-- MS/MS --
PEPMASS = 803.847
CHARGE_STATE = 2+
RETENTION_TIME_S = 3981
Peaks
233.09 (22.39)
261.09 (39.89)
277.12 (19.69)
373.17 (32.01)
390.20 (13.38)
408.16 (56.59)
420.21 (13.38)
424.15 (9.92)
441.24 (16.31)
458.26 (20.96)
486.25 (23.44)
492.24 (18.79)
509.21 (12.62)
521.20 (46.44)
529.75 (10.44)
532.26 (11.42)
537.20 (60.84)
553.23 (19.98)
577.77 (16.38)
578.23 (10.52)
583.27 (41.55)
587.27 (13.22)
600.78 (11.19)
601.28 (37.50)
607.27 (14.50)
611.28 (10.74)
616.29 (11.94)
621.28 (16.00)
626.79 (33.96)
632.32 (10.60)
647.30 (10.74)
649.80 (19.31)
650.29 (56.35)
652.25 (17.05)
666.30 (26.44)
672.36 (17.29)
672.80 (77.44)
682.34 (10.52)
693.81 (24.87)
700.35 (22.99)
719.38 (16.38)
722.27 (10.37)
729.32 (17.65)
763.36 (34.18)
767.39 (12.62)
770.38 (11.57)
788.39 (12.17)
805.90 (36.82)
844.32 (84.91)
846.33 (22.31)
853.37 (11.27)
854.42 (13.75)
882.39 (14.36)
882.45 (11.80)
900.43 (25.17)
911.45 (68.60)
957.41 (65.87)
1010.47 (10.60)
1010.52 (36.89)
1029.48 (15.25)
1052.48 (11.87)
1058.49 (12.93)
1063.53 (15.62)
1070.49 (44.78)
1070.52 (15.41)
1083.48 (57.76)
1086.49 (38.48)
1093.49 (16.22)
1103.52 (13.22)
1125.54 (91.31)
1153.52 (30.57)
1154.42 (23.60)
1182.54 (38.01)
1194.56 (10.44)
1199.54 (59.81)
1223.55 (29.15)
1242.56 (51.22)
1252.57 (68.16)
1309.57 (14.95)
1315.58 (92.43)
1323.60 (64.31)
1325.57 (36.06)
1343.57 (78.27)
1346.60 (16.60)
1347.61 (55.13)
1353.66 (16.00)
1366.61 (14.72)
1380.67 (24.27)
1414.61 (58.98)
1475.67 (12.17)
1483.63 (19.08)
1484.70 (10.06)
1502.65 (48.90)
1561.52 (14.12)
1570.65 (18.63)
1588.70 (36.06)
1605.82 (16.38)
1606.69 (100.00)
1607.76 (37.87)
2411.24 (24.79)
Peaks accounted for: y4 = 424.15, y5 +P = 521.20, y8 +HEG = 844.32, y9 +L = 957.41, y10 +L = 1070.49, y11 +E = 1199.54, y12 +F = 1346.60, b2 +ME = 261.09, b3 +F = 408.16, b4 +E = 537.20, b5 +L = 650.29, b6 +L = 763.36, b7 +H = 900.43, b8 +E = 1029.48, b9 +G = 1086.49, b11 +PC[Carbamidomethyl] = 1343.57, b12 +A = 1414.61, y10-H2O = 1052.48, y13-H2O++ = 729.32, b10-H2O++ = 583.27, b11-H2O = 1325.57, b13-H2O = 1483.63, a2 = 233.09, a4 = 509.21, a9 = 1058.49, a11 = 1315.58, precursor = 1606.69, internal-FEL = 390.20
Top hit: MEFELLHEGPC[Carbamidomethyl]ASS [0.99]
PTMs: carbamidomethylation on C11
Theoretical neutral mass: 1605.6803 Da
Intensity explained: 40%
Bonds covered: 11 of 13
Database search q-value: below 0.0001
Observed mass: 1605.679 Da
Order not fixed by the main ion series: M1-E2

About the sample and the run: Proteins were proteolysed with trypsin. The instrument used was timsTOF Pro.